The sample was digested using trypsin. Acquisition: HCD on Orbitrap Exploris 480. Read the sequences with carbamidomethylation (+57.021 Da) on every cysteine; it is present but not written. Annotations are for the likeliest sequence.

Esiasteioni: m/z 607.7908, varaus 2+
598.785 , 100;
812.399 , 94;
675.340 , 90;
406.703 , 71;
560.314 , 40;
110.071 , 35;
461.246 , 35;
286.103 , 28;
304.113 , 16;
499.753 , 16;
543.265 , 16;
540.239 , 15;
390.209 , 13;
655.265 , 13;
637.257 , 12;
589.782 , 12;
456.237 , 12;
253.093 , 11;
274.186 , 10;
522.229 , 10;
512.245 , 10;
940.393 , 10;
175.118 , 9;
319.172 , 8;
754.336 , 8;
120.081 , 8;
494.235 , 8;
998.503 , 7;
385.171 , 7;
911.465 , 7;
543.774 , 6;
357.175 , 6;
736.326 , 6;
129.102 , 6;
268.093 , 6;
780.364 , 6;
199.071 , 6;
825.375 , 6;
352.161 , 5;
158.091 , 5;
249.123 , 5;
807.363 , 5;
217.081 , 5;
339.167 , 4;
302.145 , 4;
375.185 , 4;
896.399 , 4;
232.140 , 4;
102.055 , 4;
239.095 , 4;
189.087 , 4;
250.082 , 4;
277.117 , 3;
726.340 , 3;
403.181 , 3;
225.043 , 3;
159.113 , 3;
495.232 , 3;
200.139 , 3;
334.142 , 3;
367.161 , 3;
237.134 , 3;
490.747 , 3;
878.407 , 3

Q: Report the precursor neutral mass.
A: Using (m/z − 1.00728) × 2, the mass is 1213.567 Da.

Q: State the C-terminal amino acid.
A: R (arginine).

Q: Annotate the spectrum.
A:
ion	m/z
a1	102.055
immonium H	110.071
y1-17	158.091
y1	175.118
a2	189.087
b2-18	199.071
b2	217.081
y2	232.140
internal VH	237.134
internal HD	253.093
b3-18	286.103
y3-17	302.145
b3	304.113
y3	319.172
internal VHD	352.161
internal DVAA	357.175
a4	375.185
b4-18	385.171
y4	390.209
b4	403.181
y8^2+	406.703
y9^2+	456.237
y5	461.246
y10-18^2+	490.747
y10^2+	499.753
a5	512.245
b5-18	522.229
b5	540.239
y11^2+	543.265
y6	560.314
prec-18^2+	598.785
b6-18	637.257
b6	655.265
y7	675.340
a7	726.340
b7-18	736.326
b7	754.336
b8-18	807.363
y8	812.399
b8	825.375
y9	911.465
y10	998.503

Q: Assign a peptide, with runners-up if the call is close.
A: ESSVHDVAASGR - secure

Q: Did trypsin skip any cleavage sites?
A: None were missed.